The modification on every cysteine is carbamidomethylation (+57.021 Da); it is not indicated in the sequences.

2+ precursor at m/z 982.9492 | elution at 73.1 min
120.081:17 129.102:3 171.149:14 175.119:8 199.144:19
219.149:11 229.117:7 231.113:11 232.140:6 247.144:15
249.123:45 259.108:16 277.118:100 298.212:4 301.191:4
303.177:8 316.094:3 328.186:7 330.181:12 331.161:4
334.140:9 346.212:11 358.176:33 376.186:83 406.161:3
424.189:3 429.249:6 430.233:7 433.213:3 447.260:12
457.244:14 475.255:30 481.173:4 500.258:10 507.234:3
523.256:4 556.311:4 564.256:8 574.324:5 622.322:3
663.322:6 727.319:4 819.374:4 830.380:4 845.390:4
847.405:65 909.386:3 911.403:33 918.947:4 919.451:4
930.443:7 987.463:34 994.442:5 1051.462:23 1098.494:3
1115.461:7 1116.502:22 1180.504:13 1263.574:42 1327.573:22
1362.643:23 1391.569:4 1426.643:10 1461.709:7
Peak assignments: y1 (175.119), y2 (232.140), y3 (303.177), y5 (507.234), y6 (564.256), y7 (727.319), y9 (911.403), y11 (1115.461), y13 (1391.569), b2 (277.118), b3 (376.186), b4 (475.255), b5 (574.324), y6-CH4SO (500.258), y7-CH4SO (663.322), y9-CH4SO (847.405), y10-CH4SO (994.442), y11-CH4SO (1051.462), y12-CH4SO (1180.504), y13-CH4SO (1327.573), y14-CH4SO (1426.643), b2-H2O (259.108), b3-H2O (358.176), b4-H2O (457.244), b5-H2O (556.311), a2 (249.123), a4 (447.260), internal VV-CO (171.149), internal VV (199.144), internal FV-CO (219.149), internal FV (247.144), internal VVV (298.212), internal FEG (334.140), internal FVV (346.212), internal FEGM[Oxidation] (481.173), imm F (120.081)
Peptide candidates: {"EFVVVFEGM[Oxidation]PSYGGM[Oxidation]AGR": 0.99}
Modified residues: oxidation on M9 and oxidation on M15
Monoisotopic mass: 1963.8808 Da
Precursor error: +1.5 ppm
Bond coverage: 12 of 17

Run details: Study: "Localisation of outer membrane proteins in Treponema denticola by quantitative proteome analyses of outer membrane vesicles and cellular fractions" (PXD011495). The sample comes from Treponema denticola ATCC 35405. Recorded for this sample: strain: ATCC 35405. Enzyme used for proteolysis: trypsin. Spectra were acquired on Q Exactive.